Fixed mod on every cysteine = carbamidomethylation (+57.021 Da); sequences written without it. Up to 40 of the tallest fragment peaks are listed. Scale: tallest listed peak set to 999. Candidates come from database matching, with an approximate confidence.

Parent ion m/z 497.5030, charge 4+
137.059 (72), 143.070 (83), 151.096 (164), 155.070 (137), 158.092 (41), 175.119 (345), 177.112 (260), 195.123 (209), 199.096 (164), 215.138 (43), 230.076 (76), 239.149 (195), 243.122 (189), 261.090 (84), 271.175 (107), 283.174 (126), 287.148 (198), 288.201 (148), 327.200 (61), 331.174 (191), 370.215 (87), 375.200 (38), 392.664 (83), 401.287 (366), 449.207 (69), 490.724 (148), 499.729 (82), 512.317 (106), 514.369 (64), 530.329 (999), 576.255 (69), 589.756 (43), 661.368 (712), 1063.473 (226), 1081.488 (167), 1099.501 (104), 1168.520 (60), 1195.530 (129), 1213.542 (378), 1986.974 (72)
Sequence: EGHVM(ox)LSVEGTGLQASSLR 90%
PTMs: oxidation on M5
Backbone bonds with an ion: 5 of 18
Peak labels:
y1-NH3: 158.092
y1: 175.119
y2-NH3: 271.175
y2: 288.201
b9-H2O^2+: 490.724
b9^2+: 499.729
y6: 661.368
b12-H2O: 1195.530
b12: 1213.542
prec: 1986.974

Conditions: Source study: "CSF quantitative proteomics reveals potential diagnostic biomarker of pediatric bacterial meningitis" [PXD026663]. Source species: Homo sapiens. Recorded for this sample: material: cerebrospinal fluid. Digestion was done with trypsin. Spectra were acquired on Q Exactive. Fragment m/z values are singly charged equivalents where a charge could be assigned, and as recorded otherwise.